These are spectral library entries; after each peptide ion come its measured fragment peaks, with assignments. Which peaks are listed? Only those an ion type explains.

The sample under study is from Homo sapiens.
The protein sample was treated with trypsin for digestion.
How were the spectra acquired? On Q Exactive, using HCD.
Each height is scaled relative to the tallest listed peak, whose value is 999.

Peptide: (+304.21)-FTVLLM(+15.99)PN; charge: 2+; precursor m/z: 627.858
120.081	74	imm(F)
212.103	18	y_2-H2O
213.087	229	y_2-NH3
230.113	999	y_2
305.214	75	tag ion
313.150	48	y_3-CH4SO
359.138	22	y_3-H2O
377.148	30	y_3
424.288	73	a_1
452.283	221	b_1
525.336	28	a_2
535.320	101	b_2-H2O
553.330	419	b_2
595.860	15	precursor-CH4SO 2+
624.404	133	a_3
634.388	131	b_3-H2O
652.398	719	b_3
737.488	75	a_4
765.483	712	b_4
850.573	24	a_5
878.567	171	b_5
961.607	19	b_6-CH4SO
ID confidence: 99%

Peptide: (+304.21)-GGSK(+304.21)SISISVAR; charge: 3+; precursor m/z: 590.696
112.087	154	imm(R-NH3)
158.093	175	y_1-NH3
175.119	999	y_1
229.130	147	y_2-NH3
305.214	254	tag ion
432.256	184	y_4
469.800	126	b_4 2+
513.317	190	b_5 2+
569.857	197	b_6 2+
613.375	274	b_7 2+
632.374	205	y_6
704.424	122	b_9-H2O 2+
704.927	146	y_11 2+
745.458	101	y_7
832.489	174	y_8
ID confidence: 99%

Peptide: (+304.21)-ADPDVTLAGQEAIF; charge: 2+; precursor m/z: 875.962
101.071	104	imm(Q)
120.081	50	imm(F)
157.134	104	int(LA-CO)
185.128	97	int(LA)
186.087	273	int(GQ)
187.144	53	int(TL-CO)
201.087	90	int(EA)
213.087	70	int(DP)
215.139	67	int(TL)
230.113	43	int(QE-CO)
240.098	51	int(QE-H2O)
257.124	127	int(AGQ)
258.108	172	int(QE)
279.170	41	y_2
286.176	41	int(TLA)
305.214	36	tag ion
311.135	42	int(QEA-H2O)
315.129	124	int(GQE)
329.145	77	int(QEA)
376.251	139	b_1
386.167	113	int(AGQE)
491.278	999	b_2
703.358	916	b_4
774.432	45	a_5
802.426	447	b_5
885.464	592	b_6-H2O
903.474	543	b_6
988.563	38	a_7
998.549	124	b_7-H2O
1016.559	227	b_7
1087.595	197	b_8
1144.617	101	b_9
ID confidence: 99%

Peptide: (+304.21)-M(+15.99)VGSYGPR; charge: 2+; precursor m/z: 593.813
112.087	76	imm(R-NH3)
136.076	147	imm(Y)
158.092	70	y_1-NH3
175.119	135	y_1
255.145	252	y_2-NH3
272.171	70	y_2
305.214	87	tag ion
312.166	227	y_3-NH3
329.192	64	y_3
475.230	97	y_4-NH3
487.320	58	b_2-CH4SO
492.256	128	y_4
561.815	999	precursor-CH4SO 2+
631.372	104	b_4-CH4SO
636.309	121	y_6
718.352	72	y_7-NH3
735.378	178	y_7
794.439	61	b_5-CH4SO
851.459	80	b_6-CH4SO
ID confidence: 99%

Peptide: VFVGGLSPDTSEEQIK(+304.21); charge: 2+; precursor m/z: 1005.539
120.081	499	imm(F)
157.097	86	int(VG)
185.092	58	int(SP)
201.123	70	int(LS)
213.087	170	int(PD)
214.119	209	int(VGG)
217.082	47	int(DT)
219.149	647	a_2
228.134	166	int(GGL)
247.144	581	b_2
258.145	69	int(GLS)
296.124	69	int(PDT-H2O)
300.119	89	int(SPD)
305.214	89	tag ion
314.134	163	int(PDT)
315.166	133	int(GGLS)
327.202	138	int(VGGL)
361.187	135	int(FVGG)
401.166	75	int(SPDT)
432.261	70	a_5
451.320	999	y_1
460.256	43	b_5
530.210	73	int(PDTSE)
564.404	464	y_2
659.252	55	int(PDTSEE)
674.453	50	y_3-H2O
675.435	113	y_3-NH3
692.462	233	y_3
803.494	52	y_4-H2O
821.505	239	y_4
950.548	100	y_5
1037.579	131	y_6
1138.629	101	y_7
1253.654	42	y_8
1350.707	263	y_9
1437.737	78	y_10
ID confidence: 99%